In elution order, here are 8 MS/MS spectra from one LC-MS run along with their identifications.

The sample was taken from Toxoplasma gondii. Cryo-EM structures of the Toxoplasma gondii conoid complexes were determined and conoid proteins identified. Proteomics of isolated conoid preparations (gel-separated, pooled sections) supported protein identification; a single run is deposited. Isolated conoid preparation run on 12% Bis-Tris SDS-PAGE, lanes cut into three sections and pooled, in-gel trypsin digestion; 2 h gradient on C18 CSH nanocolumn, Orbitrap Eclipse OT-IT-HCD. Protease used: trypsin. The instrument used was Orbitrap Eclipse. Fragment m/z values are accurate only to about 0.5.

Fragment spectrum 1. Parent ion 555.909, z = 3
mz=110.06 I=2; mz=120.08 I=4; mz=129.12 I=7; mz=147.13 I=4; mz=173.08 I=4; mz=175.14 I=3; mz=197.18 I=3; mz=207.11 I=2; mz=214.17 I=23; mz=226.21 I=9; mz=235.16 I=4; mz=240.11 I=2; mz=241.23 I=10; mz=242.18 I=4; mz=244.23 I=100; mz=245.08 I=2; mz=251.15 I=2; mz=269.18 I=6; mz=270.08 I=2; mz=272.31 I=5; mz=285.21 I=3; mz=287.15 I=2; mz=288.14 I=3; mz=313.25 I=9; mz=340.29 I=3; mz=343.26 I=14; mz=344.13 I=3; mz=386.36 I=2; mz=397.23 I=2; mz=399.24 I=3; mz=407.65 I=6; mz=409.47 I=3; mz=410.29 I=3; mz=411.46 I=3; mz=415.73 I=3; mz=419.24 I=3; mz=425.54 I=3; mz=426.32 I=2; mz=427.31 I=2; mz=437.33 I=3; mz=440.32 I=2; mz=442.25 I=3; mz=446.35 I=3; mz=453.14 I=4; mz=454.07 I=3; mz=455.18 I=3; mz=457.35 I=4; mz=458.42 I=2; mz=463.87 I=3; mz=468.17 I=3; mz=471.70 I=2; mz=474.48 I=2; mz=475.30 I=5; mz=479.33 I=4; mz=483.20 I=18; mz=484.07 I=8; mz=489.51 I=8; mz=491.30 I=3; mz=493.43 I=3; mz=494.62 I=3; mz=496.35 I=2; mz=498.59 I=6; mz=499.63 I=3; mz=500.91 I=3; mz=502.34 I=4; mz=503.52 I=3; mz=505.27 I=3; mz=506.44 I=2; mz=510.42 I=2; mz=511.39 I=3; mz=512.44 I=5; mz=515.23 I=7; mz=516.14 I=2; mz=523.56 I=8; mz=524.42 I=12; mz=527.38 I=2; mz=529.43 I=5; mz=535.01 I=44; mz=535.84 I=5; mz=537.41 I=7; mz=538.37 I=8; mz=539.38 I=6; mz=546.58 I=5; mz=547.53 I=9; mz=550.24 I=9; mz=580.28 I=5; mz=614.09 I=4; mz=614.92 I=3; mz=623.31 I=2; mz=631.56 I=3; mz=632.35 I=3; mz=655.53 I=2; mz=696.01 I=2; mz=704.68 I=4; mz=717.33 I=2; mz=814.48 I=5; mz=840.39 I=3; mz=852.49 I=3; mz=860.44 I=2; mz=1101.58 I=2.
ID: KEFC[Carbamidomethyl]TGEPHTSC[Carbamidomethyl]GR
Confidence: 0.99
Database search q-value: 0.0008; Organism: Toxoplasma gondii
Fragment matches: 535.01 is b9-H2O++ | 214.17 is y2-H2O | 241.23 is b2-NH3 | 550.24 is precursor-H2O+++ | 580.28 is y5 | 814.48 is y7 | 120.08 is imm F | 175.14 is y1 | 852.49 is b7 | 110.06 is imm H | 717.33 is y6 | 1101.58 is y10

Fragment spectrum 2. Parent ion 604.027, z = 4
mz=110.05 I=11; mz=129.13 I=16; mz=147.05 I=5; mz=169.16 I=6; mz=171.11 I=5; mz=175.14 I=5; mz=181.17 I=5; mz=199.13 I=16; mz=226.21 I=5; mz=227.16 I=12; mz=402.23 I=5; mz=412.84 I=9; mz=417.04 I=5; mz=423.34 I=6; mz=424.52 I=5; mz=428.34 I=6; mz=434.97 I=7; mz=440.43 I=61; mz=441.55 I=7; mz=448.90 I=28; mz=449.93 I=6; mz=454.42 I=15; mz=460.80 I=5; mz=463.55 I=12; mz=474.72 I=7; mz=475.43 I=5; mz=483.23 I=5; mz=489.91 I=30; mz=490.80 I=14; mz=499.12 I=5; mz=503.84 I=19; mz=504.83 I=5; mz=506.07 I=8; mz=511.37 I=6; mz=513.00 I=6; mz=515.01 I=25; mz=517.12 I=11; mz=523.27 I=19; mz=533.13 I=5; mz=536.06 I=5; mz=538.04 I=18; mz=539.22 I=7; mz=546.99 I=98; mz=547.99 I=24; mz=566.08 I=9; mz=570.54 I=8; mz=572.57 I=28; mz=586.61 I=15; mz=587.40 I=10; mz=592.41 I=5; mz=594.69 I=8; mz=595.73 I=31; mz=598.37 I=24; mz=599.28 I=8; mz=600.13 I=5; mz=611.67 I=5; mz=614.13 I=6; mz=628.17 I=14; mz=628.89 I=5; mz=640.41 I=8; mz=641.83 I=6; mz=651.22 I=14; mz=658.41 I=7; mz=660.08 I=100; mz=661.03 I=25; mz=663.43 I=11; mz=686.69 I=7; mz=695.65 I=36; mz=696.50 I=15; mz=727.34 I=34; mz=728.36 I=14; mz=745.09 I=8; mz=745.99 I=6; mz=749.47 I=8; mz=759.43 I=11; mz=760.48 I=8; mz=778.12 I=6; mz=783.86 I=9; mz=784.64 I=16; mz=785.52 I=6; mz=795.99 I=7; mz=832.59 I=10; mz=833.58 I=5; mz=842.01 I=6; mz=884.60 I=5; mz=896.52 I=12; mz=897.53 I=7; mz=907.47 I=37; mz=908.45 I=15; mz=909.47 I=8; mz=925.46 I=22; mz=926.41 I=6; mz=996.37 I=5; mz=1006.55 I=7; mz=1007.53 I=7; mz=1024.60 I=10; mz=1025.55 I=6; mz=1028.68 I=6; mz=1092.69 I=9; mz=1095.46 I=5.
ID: SEEHDEPTVAPEPVHTAM[Oxidation]HQR
Confidence: 0.99
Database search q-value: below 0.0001; Organism: Toxoplasma gondii
Fragment matches: 660.08 is y11++ | 546.99 is y9++ | 440.43 is y3 | 907.47 is b8-H2O | 695.65 is y12++ | 727.34 is b6 | 448.90 is y7++ | 598.37 is b5 | 925.46 is b8 | 199.13 is b2-H2O | 908.45 is b8-H2O isotope | 728.36 is b6 isotope | 463.55 is b8++ | 896.52 is y7 | 759.43 is y6 | 110.05 is imm H | 1024.60 is b9 | 412.84 is b7++ | 1092.69 is y9 | 640.41 is y5-H2O | 745.09 is y13++ | 599.28 is b5 isotope | 658.41 is y5 | 1006.55 is b9-H2O | 441.55 is y3 isotope | 897.53 is y7 isotope | 423.34 is y3-NH3 | 926.41 is b8 isotope | 1025.55 is b9 isotope | 483.23 is b4 | 1095.46 is b10 | 175.14 is y1

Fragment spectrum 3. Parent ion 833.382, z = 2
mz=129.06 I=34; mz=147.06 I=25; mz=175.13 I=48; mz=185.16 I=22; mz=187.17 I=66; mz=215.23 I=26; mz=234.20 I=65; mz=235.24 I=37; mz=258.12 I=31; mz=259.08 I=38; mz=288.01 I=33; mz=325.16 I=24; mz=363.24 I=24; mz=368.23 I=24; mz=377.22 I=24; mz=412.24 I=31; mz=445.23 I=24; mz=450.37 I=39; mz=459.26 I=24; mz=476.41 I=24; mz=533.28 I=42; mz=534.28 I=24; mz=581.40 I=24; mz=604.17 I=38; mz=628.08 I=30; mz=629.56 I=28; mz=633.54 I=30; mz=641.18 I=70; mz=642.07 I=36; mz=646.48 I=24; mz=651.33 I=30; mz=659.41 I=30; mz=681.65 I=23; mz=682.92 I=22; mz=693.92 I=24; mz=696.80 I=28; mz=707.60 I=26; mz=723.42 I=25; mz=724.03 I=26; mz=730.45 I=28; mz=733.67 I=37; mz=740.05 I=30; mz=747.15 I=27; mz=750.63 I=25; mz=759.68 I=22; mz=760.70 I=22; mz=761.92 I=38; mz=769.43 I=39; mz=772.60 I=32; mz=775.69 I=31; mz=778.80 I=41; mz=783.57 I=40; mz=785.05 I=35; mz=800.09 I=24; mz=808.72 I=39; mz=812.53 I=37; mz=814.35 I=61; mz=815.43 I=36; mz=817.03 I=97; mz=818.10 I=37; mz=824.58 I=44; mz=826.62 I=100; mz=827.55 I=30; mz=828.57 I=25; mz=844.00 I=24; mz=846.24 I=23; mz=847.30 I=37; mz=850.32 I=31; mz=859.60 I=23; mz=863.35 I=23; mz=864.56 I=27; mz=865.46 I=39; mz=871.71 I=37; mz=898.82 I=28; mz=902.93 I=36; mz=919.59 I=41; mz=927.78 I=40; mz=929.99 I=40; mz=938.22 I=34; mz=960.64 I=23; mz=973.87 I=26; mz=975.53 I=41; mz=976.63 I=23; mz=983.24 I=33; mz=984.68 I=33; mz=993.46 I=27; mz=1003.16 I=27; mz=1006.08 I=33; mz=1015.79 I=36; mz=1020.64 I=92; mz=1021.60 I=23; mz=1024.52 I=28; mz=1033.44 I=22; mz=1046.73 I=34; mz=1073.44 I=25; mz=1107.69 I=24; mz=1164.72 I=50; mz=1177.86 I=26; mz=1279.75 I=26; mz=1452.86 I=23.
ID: DVGDDGSTSGEGLLSTR
Confidence: 0.99
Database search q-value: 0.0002; Organism: Toxoplasma gondii
Fragment matches: 1020.64 is y10 | 187.17 is a2 | 1164.72 is y12 | 175.13 is y1 | 824.58 is precursor-H2O++ | 919.59 is y9 | 1279.75 is y13 | 215.23 is b2 | 1107.69 is y11 | 646.48 is y6 | 476.41 is y4 | 459.26 is y4-NH3 | 363.24 is y3 | 1021.60 is y10 isotope

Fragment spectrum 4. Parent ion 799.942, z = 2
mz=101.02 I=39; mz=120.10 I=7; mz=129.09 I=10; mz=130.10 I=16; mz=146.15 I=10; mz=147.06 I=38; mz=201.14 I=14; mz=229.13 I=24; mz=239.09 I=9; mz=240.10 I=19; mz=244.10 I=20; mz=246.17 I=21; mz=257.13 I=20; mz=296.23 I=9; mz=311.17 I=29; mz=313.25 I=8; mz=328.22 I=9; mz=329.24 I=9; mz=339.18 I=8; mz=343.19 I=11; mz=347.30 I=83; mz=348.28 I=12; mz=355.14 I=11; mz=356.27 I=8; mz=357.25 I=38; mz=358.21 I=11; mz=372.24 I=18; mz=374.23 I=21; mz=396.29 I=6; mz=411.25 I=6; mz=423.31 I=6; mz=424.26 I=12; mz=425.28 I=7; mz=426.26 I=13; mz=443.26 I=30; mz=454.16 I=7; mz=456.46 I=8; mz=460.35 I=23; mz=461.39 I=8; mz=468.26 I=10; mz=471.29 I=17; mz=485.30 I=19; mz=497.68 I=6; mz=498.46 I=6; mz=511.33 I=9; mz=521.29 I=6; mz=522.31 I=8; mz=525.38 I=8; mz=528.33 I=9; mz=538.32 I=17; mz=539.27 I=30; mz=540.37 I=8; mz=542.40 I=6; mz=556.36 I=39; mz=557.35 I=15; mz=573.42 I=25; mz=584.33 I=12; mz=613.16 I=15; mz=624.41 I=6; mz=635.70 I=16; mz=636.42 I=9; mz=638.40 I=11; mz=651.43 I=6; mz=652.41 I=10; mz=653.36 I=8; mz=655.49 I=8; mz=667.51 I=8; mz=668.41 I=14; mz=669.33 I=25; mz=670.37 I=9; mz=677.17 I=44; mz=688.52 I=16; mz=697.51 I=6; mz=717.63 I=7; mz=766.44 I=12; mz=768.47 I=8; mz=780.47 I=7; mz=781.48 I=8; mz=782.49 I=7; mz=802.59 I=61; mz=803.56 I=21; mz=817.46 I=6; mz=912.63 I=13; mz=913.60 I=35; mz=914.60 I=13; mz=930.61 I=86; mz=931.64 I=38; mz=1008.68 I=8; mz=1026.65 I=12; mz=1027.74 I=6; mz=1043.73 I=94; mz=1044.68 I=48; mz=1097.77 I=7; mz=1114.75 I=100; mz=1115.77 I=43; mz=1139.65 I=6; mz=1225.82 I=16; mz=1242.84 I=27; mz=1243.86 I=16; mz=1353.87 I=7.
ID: LDQQALQNDLITVK
Confidence: 0.99
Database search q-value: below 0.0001; Organism: Toxoplasma gondii
Fragment matches: 1114.75 is y10 | 1043.73 is y9 | 930.61 is y8 | 347.30 is y3 | 802.59 is y7 | 1044.68 is y9 isotope | 1115.77 is y10 isotope | 556.36 is b5 | 147.06 is y1 | 357.25 is b3 | 931.64 is y8 isotope | 913.60 is y8-NH3 | 539.27 is b5-NH3 | 1242.84 is y11 | 669.33 is b6 | 573.42 is y5 | 229.13 is b2 | 460.35 is y4 | 803.56 is y7 isotope | 246.17 is y2 | 485.30 is b4 | 538.32 is b5-H2O | 1243.86 is y11 isotope | 688.52 is y6 | 557.35 is b5 isotope | 201.14 is a2 | 914.60 is y8-NH3 isotope | 912.63 is y8-H2O | 1026.65 is b9 or y9-NH3 | 358.21 is b3 isotope | 652.41 is b6-NH3 | 468.26 is b4-NH3 | 129.09 is y1-H2O | 329.24 is a3 | 670.37 is b6 isotope | 528.33 is a5 | 540.37 is b5-NH3 isotope | 522.31 is y9++ | 339.18 is b3-H2O | 1008.68 is b9-H2O | 461.39 is y4 isotope | 1097.77 is y10-NH3 | 780.47 is b7-NH3 | 651.43 is b6-H2O | 1139.65 is b10

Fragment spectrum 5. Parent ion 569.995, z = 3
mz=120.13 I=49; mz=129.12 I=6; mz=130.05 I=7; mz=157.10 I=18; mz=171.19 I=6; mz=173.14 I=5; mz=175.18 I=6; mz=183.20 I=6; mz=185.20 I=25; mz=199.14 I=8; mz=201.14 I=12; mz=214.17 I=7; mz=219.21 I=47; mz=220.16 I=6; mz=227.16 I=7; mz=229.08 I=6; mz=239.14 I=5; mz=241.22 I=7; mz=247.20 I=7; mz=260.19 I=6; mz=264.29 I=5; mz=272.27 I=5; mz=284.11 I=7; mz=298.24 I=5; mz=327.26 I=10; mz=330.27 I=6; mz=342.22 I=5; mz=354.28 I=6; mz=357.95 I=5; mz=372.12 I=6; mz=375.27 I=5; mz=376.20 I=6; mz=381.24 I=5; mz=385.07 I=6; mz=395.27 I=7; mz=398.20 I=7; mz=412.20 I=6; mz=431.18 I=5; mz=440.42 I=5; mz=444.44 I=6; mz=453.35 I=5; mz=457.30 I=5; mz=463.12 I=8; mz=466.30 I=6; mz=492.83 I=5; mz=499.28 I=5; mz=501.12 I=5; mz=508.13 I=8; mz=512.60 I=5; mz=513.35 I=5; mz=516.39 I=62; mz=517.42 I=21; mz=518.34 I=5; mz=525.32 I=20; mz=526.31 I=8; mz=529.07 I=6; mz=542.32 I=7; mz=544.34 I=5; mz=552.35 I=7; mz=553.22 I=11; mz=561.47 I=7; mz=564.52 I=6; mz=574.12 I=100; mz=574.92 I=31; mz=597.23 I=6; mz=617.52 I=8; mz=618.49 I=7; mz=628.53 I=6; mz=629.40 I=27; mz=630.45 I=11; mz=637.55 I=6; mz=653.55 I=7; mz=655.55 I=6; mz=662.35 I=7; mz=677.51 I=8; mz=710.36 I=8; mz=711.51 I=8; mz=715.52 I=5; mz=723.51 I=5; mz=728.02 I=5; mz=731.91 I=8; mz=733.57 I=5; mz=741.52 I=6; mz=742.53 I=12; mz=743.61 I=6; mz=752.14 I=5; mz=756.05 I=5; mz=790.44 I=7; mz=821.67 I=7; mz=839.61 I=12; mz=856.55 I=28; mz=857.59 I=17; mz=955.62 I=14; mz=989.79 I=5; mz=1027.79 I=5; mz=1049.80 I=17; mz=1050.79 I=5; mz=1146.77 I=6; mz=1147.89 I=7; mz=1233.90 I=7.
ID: FVEVSPPLESLHLLK
Confidence: 0.99
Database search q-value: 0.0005; Organism: Toxoplasma gondii
Fragment matches: 574.12 is y10++ | 516.39 is y9-H2O++ | 120.13 is imm F | 219.21 is a2 | 525.32 is y9++ | 1049.80 is y9 | 839.61 is y7 | 710.36 is y6 | 731.91 is y13++ | 617.52 is y11++ | 1233.90 is y11 | 247.20 is b2 | 376.20 is b3 | 1146.77 is y10 | 260.19 is y2 | 1050.79 is y9 isotope

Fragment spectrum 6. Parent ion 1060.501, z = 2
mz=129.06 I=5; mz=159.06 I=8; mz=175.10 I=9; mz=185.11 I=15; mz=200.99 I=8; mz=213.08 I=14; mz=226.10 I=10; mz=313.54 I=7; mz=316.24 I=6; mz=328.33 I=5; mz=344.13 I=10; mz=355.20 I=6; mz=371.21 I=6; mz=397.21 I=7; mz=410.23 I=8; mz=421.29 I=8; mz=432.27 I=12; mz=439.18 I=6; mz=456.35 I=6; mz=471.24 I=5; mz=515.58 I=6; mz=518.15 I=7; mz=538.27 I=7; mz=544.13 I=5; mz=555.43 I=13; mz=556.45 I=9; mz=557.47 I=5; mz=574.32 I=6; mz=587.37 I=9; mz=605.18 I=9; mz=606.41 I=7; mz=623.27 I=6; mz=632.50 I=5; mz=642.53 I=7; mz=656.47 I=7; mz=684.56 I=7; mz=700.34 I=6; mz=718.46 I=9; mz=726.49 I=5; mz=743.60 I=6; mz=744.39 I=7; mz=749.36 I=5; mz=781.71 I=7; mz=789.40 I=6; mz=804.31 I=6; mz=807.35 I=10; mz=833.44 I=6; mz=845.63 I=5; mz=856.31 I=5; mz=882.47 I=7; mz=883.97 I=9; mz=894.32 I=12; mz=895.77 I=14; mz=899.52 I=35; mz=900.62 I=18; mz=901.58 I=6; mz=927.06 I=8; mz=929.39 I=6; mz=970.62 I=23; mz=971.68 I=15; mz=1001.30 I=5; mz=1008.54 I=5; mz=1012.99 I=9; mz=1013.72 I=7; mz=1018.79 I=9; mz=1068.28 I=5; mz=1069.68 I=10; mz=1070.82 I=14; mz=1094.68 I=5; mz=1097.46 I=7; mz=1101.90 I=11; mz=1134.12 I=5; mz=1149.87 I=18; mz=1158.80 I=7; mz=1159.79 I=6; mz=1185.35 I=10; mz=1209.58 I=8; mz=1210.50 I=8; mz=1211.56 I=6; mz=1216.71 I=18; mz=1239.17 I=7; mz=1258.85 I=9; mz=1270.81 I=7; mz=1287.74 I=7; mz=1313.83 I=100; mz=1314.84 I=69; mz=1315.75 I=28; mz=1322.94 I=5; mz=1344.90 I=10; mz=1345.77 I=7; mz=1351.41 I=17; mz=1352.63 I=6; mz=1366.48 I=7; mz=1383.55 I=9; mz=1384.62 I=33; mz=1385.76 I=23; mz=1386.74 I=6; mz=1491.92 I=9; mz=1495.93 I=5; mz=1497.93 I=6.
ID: DSWM[Oxidation]SLAPFVAPNNAAAWR
Confidence: 0.99
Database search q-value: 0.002; Organism: Toxoplasma gondii
Fragment matches: 1313.83 is y12 | 1314.84 is y12 isotope | 899.52 is y8 | 1384.62 is y13 | 970.62 is y9 | 1385.76 is y13 isotope | 900.62 is y8 isotope | 1216.71 is y11 | 185.11 is b2-H2O | 971.68 is y9 isotope | 432.27 is y3 | 807.35 is b7 | 1069.68 is y10 | 344.13 is y2-NH3 | 718.46 is b6-H2O | 605.18 is b5-H2O | 175.10 is y1 or a2 | 159.06 is imm W | 882.47 is y8-NH3 | 518.15 is b4-H2O | 1497.93 is y14 | 371.21 is b3-H2O | 574.32 is y5 | 789.40 is b7-H2O | 623.27 is b5

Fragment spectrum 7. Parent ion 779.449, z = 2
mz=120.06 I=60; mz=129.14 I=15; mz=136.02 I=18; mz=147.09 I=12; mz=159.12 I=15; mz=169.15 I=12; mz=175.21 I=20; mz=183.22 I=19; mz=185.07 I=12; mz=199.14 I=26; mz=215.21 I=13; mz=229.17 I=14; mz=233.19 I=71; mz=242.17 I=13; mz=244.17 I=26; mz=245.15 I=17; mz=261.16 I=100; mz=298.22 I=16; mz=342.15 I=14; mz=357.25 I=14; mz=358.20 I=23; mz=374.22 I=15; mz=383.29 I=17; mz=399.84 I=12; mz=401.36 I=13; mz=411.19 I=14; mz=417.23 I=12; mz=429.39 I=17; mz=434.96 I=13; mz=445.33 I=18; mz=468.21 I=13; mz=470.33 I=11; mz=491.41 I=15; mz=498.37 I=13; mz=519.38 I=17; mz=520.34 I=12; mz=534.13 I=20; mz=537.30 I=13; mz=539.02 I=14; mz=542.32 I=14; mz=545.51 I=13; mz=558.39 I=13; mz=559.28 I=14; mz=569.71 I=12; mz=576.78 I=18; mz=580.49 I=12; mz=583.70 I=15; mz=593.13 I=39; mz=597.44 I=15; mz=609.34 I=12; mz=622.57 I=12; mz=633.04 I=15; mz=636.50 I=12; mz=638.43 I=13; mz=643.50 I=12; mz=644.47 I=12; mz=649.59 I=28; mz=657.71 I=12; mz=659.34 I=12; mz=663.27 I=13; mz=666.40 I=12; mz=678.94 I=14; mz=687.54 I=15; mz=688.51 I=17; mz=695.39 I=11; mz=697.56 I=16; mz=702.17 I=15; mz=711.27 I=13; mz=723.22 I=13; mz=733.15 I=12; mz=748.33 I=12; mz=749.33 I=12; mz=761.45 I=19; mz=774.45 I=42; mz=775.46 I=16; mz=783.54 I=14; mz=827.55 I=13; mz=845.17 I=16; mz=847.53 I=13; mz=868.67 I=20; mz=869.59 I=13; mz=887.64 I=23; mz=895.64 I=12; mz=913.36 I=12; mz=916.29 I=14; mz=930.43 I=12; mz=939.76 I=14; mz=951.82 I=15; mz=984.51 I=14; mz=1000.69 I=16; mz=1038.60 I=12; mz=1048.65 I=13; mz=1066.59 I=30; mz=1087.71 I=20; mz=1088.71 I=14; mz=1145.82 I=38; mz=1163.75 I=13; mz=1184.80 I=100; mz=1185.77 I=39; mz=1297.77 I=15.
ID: LFLPSLISELSPNK
Confidence: 0.99
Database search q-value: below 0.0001; Organism: Toxoplasma gondii
Fragment matches: 1184.80 is y11 | 261.16 is y2 or b2 | 233.19 is a2 | 120.06 is imm F | 774.45 is y7 | 1185.77 is y11 isotope | 593.13 is y11++ | 649.59 is y12++ | 358.20 is y3 | 887.64 is y8 | 1087.71 is y10 | 445.33 is y4 | 775.46 is y7 isotope | 1000.69 is y9 or b9 | 1297.77 is y12 or b12 | 687.54 is y6 | 129.14 is y1-H2O | 374.22 is b3 | 1088.71 is y10 isotope | 558.39 is y5 or b5 | 643.50 is a6 | 147.09 is y1

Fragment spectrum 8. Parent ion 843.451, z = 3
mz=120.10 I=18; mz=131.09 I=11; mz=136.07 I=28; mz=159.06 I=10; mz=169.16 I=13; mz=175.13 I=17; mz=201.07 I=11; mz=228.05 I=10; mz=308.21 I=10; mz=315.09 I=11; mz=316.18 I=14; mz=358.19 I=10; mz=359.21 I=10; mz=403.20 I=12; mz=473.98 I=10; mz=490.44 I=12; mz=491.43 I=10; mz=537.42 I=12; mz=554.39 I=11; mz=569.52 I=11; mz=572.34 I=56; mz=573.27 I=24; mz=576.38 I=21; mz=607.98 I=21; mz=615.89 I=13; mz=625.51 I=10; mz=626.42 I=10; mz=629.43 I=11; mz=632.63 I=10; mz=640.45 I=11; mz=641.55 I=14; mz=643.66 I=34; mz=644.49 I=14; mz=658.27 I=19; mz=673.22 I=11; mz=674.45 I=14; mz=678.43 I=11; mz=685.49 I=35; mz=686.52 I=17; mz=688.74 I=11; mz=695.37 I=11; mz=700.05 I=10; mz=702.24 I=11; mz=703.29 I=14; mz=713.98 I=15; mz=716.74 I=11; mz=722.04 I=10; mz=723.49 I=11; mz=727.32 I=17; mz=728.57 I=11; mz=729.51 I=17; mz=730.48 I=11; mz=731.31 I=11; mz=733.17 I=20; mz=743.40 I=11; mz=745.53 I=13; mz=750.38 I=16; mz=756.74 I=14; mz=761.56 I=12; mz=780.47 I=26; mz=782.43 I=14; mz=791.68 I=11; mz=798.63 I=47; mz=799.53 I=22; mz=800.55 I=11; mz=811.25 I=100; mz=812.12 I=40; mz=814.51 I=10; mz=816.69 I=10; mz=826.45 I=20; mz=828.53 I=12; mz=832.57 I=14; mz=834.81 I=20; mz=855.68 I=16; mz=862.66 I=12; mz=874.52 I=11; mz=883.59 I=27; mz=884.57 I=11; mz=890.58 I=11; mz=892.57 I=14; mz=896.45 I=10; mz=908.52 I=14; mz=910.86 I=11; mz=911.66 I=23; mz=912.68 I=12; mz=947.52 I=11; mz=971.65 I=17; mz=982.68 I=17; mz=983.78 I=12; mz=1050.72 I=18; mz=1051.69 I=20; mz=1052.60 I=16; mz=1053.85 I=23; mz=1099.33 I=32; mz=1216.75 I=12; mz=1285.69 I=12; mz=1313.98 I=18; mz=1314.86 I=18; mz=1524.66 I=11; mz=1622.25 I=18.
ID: SASSPPAFYPPLPAYALLLPYHR
Confidence: 0.99
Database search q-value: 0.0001; Organism: Toxoplasma gondii
Fragment matches: 811.25 is y14++ | 572.34 is y4 | 798.63 is y6 | 685.49 is y5 | 136.07 is imm Y | 573.27 is y4 isotope | 911.66 is y7 | 799.53 is y6 isotope | 120.10 is imm F | 1314.86 is y11 isotope | 1313.98 is y11 | 982.68 is y8 | 686.52 is y5 isotope | 175.13 is y1 | 713.98 is y12++ | 908.52 is b9 | 892.57 is y15++ | 745.53 is b8 | 912.68 is y7 isotope | 1216.75 is y10 | 983.78 is y8 isotope | 890.58 is b9-H2O | 131.09 is a2 | 554.39 is y4-H2O | 159.06 is b2